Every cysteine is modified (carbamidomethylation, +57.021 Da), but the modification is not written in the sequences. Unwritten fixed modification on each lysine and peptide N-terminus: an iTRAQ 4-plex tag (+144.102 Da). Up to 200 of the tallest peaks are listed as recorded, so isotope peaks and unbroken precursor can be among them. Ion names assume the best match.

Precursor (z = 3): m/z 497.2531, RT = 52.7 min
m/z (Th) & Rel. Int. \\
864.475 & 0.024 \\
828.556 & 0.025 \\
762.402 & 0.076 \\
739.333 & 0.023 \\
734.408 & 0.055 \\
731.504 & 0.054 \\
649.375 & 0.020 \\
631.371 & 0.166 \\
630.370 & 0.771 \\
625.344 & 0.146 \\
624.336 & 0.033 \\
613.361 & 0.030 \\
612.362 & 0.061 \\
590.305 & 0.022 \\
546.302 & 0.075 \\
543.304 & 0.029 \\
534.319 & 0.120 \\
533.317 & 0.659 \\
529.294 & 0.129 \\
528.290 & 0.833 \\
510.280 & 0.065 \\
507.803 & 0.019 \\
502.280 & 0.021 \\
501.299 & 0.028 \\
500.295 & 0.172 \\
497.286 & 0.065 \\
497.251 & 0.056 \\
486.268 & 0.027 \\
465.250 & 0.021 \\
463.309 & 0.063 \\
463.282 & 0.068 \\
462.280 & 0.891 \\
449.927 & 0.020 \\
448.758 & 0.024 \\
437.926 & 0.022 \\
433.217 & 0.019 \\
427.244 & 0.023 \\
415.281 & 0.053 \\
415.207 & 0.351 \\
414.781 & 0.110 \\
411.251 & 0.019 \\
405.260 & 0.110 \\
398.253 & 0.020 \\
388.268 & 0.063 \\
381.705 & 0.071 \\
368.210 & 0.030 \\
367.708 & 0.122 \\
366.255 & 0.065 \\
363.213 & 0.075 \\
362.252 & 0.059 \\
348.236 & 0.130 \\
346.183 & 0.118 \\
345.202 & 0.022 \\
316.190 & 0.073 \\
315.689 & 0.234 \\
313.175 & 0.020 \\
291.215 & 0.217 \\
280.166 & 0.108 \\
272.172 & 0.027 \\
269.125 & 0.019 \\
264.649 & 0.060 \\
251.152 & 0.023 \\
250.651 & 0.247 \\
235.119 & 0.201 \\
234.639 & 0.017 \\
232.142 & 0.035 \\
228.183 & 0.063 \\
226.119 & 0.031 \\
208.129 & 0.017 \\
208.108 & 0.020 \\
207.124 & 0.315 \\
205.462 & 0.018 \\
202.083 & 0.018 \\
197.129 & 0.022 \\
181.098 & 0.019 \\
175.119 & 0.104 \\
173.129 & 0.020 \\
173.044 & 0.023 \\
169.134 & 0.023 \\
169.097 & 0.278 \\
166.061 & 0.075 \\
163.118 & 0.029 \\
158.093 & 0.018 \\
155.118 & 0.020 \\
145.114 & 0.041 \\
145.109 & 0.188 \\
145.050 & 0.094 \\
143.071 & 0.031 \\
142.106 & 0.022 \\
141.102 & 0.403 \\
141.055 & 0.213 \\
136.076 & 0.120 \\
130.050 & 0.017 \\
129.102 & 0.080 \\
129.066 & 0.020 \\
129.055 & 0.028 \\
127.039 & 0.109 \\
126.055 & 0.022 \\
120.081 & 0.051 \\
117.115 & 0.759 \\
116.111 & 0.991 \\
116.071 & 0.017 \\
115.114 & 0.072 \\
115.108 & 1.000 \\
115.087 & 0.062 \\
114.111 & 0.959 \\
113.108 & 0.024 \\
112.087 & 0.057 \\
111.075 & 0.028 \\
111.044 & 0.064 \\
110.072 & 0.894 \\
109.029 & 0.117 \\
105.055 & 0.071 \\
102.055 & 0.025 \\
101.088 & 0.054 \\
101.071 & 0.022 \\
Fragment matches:
y1: 291.215
y2: 348.236
y3: 405.260
y4: 462.280
y5: 533.317
y6: 630.370
y6++: 315.689
y8: 864.475
b1: 232.142
b2: 346.183
b3-H3PO4: 415.207
b4-H3PO4: 528.290
b5-H3PO4: 625.344
b6-H3PO4: 762.402
b6-H3PO4++: 381.705
parent+++: 497.251
internal AG-CO: 101.071
internal AG: 129.066
internal PA-CO: 141.102
internal PA: 169.097
internal PH-CO: 207.124
internal PAG: 226.119
internal PH: 235.119
H immonium: 110.072
intact tag: 145.109
reporter ion: 114.111
reporter ion: 115.108
reporter ion: 115.114
reporter ion: 116.111
reporter ion: 117.115
H immonium iso1: 111.075
internal PA-CO iso1: 142.106
internal PH-CO iso1: 208.129
y6++ iso1: 316.190
y4 iso1: 463.282
b4-H3PO4 iso1: 529.294
y5 iso1: 534.319
y6 iso1: 631.371
Possible peptides:
1. SNS[Phospho]LPHPAGGGK: 0.99
Modifications: phosphorylation on S3 | Elemental formula: C55[13C]6H101N18[15N]2O21P | Monoisotopic mass: 1488.7330 Da | Bonds covered: 9 of 11 | Observed mass: 1488.737 Da | Residues whose order the peaks leave open: S3-L4, P5-H6

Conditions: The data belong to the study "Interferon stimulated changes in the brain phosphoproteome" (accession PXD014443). Source species: Mus musculus. Experimental condition: material: primary astrocytes; extract: singly phosphorylated peptides; fraction: 2. Protease for the digest: trypsin. Mass spectrometer used: Q Exactive.